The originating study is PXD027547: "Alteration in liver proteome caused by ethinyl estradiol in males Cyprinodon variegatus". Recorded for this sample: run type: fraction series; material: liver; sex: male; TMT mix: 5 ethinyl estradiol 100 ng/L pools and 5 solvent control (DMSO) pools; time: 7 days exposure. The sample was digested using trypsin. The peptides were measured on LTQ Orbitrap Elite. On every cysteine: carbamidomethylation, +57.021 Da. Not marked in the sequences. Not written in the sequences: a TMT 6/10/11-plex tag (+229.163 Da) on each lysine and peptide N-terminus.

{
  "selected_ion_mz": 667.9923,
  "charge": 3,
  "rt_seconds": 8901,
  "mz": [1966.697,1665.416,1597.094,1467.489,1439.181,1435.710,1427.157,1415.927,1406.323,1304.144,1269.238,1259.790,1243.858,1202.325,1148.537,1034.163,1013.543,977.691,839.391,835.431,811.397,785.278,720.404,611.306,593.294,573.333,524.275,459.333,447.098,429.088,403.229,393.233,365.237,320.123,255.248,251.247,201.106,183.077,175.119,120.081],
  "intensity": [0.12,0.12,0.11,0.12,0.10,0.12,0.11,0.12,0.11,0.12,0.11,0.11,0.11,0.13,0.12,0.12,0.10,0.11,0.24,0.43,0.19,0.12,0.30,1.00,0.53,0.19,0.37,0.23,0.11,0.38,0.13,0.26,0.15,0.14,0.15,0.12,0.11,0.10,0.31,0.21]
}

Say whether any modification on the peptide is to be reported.
No, nothing to report.

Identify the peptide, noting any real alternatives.
* YMSPMEAQDFGLIDR | firm, 99%

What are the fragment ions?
{"175.119": "y1", "403.229": "y3", "573.333": "y5", "720.404": "y6", "835.431": "y7", "393.233": "b1", "524.275": "b2", "611.306": "b3", "593.294": "b3-H2O", "365.237": "a1", "320.123": "int(DFG)", "120.081": "immonium F"}